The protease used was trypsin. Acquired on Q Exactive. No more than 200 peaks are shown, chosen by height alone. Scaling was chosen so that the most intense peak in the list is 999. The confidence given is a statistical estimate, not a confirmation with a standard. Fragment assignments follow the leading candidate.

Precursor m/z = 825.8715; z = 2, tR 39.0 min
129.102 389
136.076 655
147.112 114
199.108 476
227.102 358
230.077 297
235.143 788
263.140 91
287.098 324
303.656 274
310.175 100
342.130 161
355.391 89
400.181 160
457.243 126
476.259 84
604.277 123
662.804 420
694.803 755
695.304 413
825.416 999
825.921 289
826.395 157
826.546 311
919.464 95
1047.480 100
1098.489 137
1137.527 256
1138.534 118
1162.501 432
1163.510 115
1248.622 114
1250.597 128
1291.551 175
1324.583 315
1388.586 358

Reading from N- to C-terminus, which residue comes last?
Lysine, K.

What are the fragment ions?
147.112 [y1 +K], 310.175 [y2 +Y], 457.243 [y3 +F], 604.277 [y4 +M[Oxidation]], 1162.501 [y9], 1291.551 [y10 +E], 1388.586 [y11 +P], 694.803 [y11++], 263.140 [b2 +YV], 129.102 [y1-H2O], 662.804 [y11-CH4SO++], 235.143 [a2], 199.108 [internal PE-CO], 227.102 [internal PE], 342.130 [internal PED], 136.076 [imm(Y)], 695.304 [y11++ isotope], 1163.510 [y9 isotope]

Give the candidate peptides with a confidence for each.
{"YVPEDSDQLM[Oxidation]FYK": "confident"}

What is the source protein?
Pyruvate dehydrogenase E1 component (aceE_3, A0AAE8NJW9, Burkholderia cepacia), residues 553 to 565; the same sequence is also encoded elsewhere (other genes: 3).

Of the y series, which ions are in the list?
y1, y2, y3, y4, y9, y10 and y11.